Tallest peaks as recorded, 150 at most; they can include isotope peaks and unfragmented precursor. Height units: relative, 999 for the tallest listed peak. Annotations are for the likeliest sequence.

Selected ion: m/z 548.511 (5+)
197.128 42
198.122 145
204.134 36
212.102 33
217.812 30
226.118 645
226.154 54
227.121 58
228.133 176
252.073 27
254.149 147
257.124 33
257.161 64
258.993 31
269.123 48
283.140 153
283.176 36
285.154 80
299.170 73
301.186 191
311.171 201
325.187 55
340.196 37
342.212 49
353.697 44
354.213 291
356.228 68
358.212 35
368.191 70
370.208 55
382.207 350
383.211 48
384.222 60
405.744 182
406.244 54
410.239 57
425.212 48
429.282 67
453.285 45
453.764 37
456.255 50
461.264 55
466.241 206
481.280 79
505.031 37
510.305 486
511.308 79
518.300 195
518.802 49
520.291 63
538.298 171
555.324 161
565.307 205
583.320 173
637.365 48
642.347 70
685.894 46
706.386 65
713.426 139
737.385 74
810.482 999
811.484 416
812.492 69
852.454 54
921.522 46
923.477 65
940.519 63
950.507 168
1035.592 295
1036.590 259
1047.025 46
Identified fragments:
810.48 y9
226.12 internal PGA
510.31 internal PGAGVK
811.48 y9 M+1
382.21 internal PGAGV
1035.59 y11
1036.59 y11 M+1
466.24 b7-H2O
565.31 b8-H2O
311.17 internal GGVP
518.30 y11 2+
301.19 y3
405.74 y9 2+
228.13 internal GLG
583.32 b8
950.51 b13
555.32 a8
283.14 internal QPG
254.15 internal GVP
713.43 y8
285.15 internal GLGG
481.28 internal PGVGGL
511.31 internal PGAGVK M+1
737.39 b10
299.17 internal GAGL
368.19 internal PGVGG
812.49 y9 M+2
356.23 internal AGVK
429.28 y4
227.12 internal PGA M+1
325.19 internal VPQ
461.26 y10-NH3 2+
370.21 b5
406.24 y9 2+ M+1
342.21 a5
518.80 y11 2+ M+1
383.21 internal PGAGV M+1
921.52 y10-NH3
204.13 y2
283.18 y3-H2O
257.12 b4
Leading candidate: AGAGLGGVPGVGGLGVSAGAVVPQPGAGVKPGK - 90%
Matched intensity: 79% | Taxon: Homo sapiens | Stretches of unproven order: A1-G4, G6-V8, P9-G10, V11-G13, L14-V22, P23-Q24, G26-V29, G32-K33

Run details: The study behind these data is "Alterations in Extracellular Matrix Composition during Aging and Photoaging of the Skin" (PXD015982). Sampled organism(s): Homo sapiens. The study examines how intrinsic aging and photoaging change the proteomic composition of the human dermal extracellular matrix. Skin from six donors in two groups (likely young and aged) was sampled at the hip, the inner arm (sun-protected) and the forearm (sun-exposed). Each sample was split into sequential cellular, soluble ECM and insoluble ECM fractions, which were analysed separately. Conditions of this sample: material: skin, forearm (sun-exposed); extract: insoluble ECM fraction (CNBr digest). Proteins were digested with trypsin. The fragmentation method was HCD, and the measurements were made on LTQ Orbitrap Velos.